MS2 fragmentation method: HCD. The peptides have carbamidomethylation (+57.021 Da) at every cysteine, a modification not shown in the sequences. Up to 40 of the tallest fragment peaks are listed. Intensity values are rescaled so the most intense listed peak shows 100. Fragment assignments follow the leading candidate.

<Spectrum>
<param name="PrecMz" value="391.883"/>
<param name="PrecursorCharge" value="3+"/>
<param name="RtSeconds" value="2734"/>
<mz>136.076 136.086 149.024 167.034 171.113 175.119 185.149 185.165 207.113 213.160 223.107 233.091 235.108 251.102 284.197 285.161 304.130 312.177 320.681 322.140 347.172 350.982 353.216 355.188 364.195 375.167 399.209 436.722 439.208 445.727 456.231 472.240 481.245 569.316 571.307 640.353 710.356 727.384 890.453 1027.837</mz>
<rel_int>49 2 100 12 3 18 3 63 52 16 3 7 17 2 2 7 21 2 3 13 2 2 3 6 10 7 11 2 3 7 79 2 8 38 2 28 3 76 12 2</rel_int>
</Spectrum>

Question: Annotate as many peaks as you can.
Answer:
- y1, 175.119
- y2, 312.177
- y3, 399.209
- y4, 456.231
- y5, 569.316
- y5++, 285.161
- y6, 640.353
- y6++, 320.681
- y7, 727.384
- y7++, 364.195
- y8, 890.453
- y8++, 445.727
- y9++, 481.245
- b2, 213.160
- b3, 284.197
- y4-NH3, 439.208
- y7-NH3, 710.356
- y7-H2O++, 355.188
- y8-H2O++, 436.722
- y9-H2O++, 472.240
- a2, 185.165
- internal-VA, 171.113
- internal-AY-CO, 207.113
- internal-YS-CO, 223.107
- internal-YS-H2O, 233.091
- internal-AY, 235.108
- internal-YS, 251.102
- internal-AYS-H2O, 304.130
- internal-AYS, 322.140
- imm Y, 136.076

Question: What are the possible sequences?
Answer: LVAYSALGSHR
P(correct): 0.99
Also possible: none found

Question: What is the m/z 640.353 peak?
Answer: m/z 640.353 corresponds to y6, i.e. the last 6 residues (ALGSHR), charge 1+.

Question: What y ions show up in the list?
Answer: y1, y2, y3, y4, y5, y6, y7, y8 and y9.

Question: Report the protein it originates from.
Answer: Aldo-keto reductase family 1 member C1 (AKR1C1, Q04828), residues 213 to 223; number of other genes with the same peptide: 1.